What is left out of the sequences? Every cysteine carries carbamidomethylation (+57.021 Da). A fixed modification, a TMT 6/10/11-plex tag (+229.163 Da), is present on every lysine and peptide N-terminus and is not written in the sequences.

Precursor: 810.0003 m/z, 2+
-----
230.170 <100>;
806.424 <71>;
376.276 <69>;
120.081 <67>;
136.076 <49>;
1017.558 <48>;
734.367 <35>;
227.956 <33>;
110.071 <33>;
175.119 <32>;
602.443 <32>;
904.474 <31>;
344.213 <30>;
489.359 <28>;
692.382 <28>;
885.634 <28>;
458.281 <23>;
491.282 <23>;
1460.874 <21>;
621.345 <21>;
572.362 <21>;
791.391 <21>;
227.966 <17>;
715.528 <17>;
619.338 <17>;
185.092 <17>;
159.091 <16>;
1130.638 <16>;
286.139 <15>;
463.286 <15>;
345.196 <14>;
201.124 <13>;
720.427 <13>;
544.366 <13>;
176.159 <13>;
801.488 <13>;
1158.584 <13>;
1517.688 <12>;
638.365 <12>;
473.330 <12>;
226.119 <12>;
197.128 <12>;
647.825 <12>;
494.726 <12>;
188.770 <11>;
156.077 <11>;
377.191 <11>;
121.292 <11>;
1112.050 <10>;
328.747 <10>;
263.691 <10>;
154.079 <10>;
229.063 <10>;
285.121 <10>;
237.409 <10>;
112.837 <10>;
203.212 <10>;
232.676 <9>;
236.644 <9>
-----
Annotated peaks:
376.276 y_1
489.359 y_2
602.443 y_3
715.528 y_4
885.634 y_6
344.213 b_1
491.282 b_2
619.338 b_3
734.367 b_4
791.391 b_5
904.474 b_6
1017.558 b_7
1130.638 b_8
463.286 a_2
801.488 parent-NH3²⁺
286.139 internal DGL
120.081 imm. F
230.170 tag ion
Sequences that fit:
1) NFQDGLLLLK (very high, 99%)
Formula: C70[13C]8H129N15[15N]2O19 | Precursor mass error: +0.0 ppm | Matched intensity: 46% | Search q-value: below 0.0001 | From protein: Nucleolar protein 6 (Mat89Ba, Q8IH00) | Protein positions: 323-332

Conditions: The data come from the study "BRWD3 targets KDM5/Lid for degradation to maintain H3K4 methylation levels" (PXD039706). Sample: Drosophila melanogaster. Conditions of this sample: material: embryos; time: 18-24 h after egg laying; extract: anti-HA immunoprecipitation; mixed conditions: BRWD3-HA IP and Oregon-R control IP, 3 replicates each. Proteins were digested with trypsin. Instrument used: Orbitrap Fusion. Fragmentation used: HCD.